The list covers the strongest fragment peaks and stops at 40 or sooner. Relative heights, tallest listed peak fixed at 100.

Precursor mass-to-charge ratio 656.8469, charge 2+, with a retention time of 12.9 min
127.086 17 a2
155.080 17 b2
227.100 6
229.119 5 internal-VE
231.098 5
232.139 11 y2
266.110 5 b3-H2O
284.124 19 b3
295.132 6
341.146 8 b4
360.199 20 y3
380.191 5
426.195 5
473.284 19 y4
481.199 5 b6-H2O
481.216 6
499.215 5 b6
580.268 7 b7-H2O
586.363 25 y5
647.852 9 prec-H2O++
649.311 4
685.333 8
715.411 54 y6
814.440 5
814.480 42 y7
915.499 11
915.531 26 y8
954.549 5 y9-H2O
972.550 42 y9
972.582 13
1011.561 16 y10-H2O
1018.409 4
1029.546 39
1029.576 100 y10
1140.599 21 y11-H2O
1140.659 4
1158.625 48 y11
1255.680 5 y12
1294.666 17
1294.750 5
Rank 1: GPEGGTVELIQGR (99%)
Modified residues: none | Backbone bonds with an ion: 11 of 12 | Taxon: Homo sapiens | Observed mass: 1311.679 Da | Order taken from the database: G12-R13

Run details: The sample under study is from Homo sapiens. Conditions of this sample: run type: fraction series; strain: IHW09090; material: HLA-homozygous B lymphoblastoid cells; medium: RPMI with 15% fetal bovine serum and sodium pyruvate; extract: HLA-DQ-bound peptides (SPVL3 antibody affinity eluate); fraction: RP-HPLC fraction 19. No protease was added before measurement. Analysis was carried out on TripleTOF 5600.